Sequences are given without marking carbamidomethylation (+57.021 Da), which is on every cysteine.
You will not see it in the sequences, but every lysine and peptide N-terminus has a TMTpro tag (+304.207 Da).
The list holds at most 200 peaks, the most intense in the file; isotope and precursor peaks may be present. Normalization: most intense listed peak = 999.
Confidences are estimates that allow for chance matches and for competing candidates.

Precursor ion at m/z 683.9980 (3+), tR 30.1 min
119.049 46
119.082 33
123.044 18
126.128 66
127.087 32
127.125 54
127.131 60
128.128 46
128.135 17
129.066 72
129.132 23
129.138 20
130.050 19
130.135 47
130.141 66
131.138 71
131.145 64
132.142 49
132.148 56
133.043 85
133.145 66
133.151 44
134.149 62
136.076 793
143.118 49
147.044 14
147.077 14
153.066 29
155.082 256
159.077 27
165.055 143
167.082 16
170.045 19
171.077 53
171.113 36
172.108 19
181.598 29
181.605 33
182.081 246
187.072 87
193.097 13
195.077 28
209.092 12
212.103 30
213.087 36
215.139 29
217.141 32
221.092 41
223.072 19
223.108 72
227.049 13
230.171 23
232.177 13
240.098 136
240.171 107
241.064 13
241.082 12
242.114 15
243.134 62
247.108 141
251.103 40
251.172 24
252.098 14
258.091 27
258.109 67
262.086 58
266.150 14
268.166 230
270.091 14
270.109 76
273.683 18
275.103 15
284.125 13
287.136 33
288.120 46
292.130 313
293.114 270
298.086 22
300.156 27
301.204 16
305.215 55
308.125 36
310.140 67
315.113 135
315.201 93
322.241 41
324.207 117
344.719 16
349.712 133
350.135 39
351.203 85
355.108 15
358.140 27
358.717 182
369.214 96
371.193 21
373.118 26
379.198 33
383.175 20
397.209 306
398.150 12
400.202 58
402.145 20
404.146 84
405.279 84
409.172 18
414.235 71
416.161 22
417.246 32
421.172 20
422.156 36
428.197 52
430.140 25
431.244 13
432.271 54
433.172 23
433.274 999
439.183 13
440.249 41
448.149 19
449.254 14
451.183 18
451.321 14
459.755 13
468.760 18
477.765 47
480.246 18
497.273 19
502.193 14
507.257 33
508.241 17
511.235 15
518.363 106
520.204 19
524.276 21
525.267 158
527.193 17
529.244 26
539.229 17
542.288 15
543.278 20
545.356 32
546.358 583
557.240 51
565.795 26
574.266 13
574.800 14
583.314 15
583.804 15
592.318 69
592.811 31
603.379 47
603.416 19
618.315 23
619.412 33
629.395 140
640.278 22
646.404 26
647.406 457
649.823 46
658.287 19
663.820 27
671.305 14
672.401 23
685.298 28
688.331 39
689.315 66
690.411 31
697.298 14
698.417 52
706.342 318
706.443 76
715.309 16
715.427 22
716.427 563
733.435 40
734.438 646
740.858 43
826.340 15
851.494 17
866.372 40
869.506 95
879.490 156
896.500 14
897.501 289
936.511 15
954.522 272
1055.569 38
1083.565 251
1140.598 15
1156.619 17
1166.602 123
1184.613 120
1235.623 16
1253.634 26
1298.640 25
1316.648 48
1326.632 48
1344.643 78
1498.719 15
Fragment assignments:
  182.081 y1 +Y
  310.140 y2 +Q
  439.183 y3 +E
  706.342 y6 +PGL
  866.372 y7 +C
  433.274 b1 +Q
  546.358 b2 +I
  647.406 b3 +T
  734.438 b4 +S
  897.501 b5 +Y
  954.522 b6 +G
  1083.565 b7 +E
  1184.613 b8 +T
  1344.643 b9 +C
  1498.719 b11 +PG
  292.130 y2-H2O
  293.114 y2-NH3
  421.172 y3-H2O
  422.156 y3-NH3
  688.331 y6-H2O
  689.315 y6-NH3
  629.395 b3-H2O
  716.427 b4-H2O
  879.490 b5-H2O
  936.511 b6-H2O
  1166.602 b8-H2O
  1326.632 b9-H2O
  405.279 a1
  518.363 a2
  619.412 a3
  706.443 a4
  869.506 a5
  1055.569 a7
  1156.619 a8
  1316.648 a9
  127.087 internal-PG-CO
  143.118 internal-GL-CO
  155.082 internal-PG
  159.077 internal-GE-CO
  171.113 internal-GL
  187.072 internal-GE
  193.097 internal-YG-CO
  215.139 internal-IT
  221.092 internal-YG
  223.108 internal-SY-CO
  240.098 internal-EQ-H2O
  243.134 internal-LE
  251.103 internal-SY
  258.091 internal-CP
  258.109 internal-EQ
  262.086 internal-TC
  268.166 internal-PGL
  270.109 internal-GET-H2O
  288.120 internal-GET
  300.156 internal-GLE
  308.125 internal-SYG
  315.113 internal-CPG
  350.135 internal-YGE
  371.193 internal-LEQ
  397.209 internal-PGLE
  409.172 internal-TSYG
  416.161 internal-TCPG
  428.197 internal-CPGL
  448.149 internal-GETC
  451.183 internal-YGET
  525.267 internal-PGLEQ
  133.043 C(cam) immonium
  136.076 Y immonium
  305.215 whole tag
  126.128 reporter
  127.125 reporter
  127.131 reporter
  128.128 reporter
  128.135 reporter
  129.132 reporter
  129.138 reporter
  130.135 reporter
  130.141 reporter
  131.138 reporter
  131.145 reporter
  132.142 reporter
  132.148 reporter
  133.145 reporter
  133.151 reporter
  134.149 reporter
Peptide candidates:
1. QITSYGETCPGLEQY - near certain, 99%
Modifications: only the fixed ones; Theoretical neutral mass: 2048.9686 Da; Precursor error: +1.8 ppm; Share of listed intensity explained: 74%; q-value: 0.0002; Observed mass: 2048.972 Da; Stretches of unproven order: P10-G11

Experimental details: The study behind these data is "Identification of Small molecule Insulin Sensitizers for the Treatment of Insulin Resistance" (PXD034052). The biological material was derived from Mus musculus. Experimental condition: multiplex: pooled TMTpro-16plex channels of mixed experimental conditions. Enzyme: trypsin. Data were collected with HCD fragmentation on Orbitrap Eclipse.